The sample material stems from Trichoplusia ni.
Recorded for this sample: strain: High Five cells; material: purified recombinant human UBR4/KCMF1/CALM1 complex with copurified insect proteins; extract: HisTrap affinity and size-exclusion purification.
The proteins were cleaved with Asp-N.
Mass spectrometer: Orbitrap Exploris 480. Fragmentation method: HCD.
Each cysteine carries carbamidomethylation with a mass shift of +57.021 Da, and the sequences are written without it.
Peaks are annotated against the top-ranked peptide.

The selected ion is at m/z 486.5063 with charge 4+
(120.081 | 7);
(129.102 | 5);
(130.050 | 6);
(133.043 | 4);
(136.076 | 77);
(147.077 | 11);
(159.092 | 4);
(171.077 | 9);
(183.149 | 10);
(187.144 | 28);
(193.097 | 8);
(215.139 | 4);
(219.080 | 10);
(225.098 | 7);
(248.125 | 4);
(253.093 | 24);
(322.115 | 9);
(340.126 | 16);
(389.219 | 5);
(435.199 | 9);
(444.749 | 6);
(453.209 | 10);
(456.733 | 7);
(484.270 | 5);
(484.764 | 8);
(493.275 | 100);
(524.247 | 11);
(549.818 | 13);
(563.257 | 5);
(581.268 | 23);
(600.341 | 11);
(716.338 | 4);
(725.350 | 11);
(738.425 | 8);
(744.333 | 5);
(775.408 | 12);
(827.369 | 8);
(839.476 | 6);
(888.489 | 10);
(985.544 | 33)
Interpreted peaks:
* 147.077 = y1 +Q
* 248.125 = y2 +T
* 775.408 = y6
* 888.489 = y7 +L
* 444.749 = y7 2+
* 985.544 = y8 +P
* 493.275 = y8 2+
* 549.818 = y9 2+ +L
* 600.341 = y10 2+ +T
* 253.093 = b2 +DH
* 340.126 = b3 +S
* 453.209 = b4 +L
* 524.247 = b5 +A
* 581.268 = b6 +G
* 744.333 = b7 +Y
* 130.050 = y1-NH3
* 484.270 = y8-H2O 2+
* 484.764 = y8-NH3 2+
* 322.115 = b3-H2O
* 435.199 = b4-H2O
* 563.257 = b6-H2O
* 827.369 = b8-H2O
* 225.098 = a2
* 716.338 = a7
* 187.144 = int. TL-CO
* 215.139 = int. TL
* 738.425 = int. PLQRKD
* 136.076 = Y immonium
Rank 1: DHSLAGYTLPLQRKDTQ (99%)
Modifications: none | Chemical formula: C84H135N25O28 | Calculated mass: 1941.9908 Da | Intensity explained: 85% | Source protein: Ataxin-2-like protein (LOC113495904, A0A7E5VQT9) | Residues: 197-213 | Organism: Trichoplusia ni